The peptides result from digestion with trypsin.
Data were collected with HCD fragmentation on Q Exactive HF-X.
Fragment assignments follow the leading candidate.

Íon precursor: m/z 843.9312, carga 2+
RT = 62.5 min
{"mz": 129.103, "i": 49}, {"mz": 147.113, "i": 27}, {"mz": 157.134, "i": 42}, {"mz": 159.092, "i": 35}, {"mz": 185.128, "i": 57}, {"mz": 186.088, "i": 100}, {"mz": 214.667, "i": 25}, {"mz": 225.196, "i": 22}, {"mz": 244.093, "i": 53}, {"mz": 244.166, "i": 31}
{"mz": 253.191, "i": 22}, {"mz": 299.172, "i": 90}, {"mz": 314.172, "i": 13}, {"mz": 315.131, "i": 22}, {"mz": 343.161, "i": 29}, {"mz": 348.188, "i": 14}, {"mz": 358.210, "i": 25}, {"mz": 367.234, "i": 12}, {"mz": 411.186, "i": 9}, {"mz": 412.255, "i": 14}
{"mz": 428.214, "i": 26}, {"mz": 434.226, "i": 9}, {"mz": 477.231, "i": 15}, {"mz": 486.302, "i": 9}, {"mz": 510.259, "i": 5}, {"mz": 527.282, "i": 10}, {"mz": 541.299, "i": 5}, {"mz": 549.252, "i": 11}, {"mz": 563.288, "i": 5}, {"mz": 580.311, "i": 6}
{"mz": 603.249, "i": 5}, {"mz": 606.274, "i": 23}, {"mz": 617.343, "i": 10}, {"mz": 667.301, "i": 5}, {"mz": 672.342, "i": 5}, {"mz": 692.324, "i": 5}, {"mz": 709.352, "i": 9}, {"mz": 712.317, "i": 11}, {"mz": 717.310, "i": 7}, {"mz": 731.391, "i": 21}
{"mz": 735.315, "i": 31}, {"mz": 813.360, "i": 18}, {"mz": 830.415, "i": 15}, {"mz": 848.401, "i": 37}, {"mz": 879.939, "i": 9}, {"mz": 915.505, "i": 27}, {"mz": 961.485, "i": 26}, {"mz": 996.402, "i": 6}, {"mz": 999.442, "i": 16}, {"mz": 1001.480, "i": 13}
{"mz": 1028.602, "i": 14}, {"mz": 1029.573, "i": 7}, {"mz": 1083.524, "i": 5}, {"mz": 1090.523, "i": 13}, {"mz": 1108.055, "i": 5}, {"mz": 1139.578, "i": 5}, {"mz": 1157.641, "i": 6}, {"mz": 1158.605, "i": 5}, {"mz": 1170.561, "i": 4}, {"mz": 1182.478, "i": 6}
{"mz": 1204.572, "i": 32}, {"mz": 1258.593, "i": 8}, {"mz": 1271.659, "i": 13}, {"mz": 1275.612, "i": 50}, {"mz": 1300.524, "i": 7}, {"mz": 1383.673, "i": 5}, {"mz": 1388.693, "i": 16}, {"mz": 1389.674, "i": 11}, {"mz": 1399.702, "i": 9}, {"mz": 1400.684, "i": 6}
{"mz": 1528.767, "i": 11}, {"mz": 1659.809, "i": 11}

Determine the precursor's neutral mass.
The value is 1685.848 Da, the product of (m/z − 1.00728) and 2.

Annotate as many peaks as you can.
147.113 y1 +K | 348.188 y3 +NS | 477.231 y4 +E | 606.274 y5 +E | 735.315 y6 +E | 848.401 y7 +I | 961.485 y8 +I | 1090.523 y9 +E | 1204.572 y10 +N | 1275.612 y11 +A | 1388.693 y12 +L | 186.088 b2 +AN | 299.172 b3 +L | 412.255 b4 +L | 129.103 y1-H2O | 717.310 y6-H2O | 580.311 b6-NH3 | 709.352 b7-NH3 | 315.131 int. ANE

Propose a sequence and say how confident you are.
- ANLLANEIIEEENSK - 0.99
Likely co-fragmented peptide: LAENVNEVMEQNELALNMKNPK, 3+, precursor 843.42. Ions: 185.128 b2 | 244.166 y2 | 314.172 b3 | 358.210 y3 | 428.214 b4 | 486.302 y4 | 527.282 b5 | 617.343 y5 | 731.391 y6 | 915.505 y8 | 1157.641 y10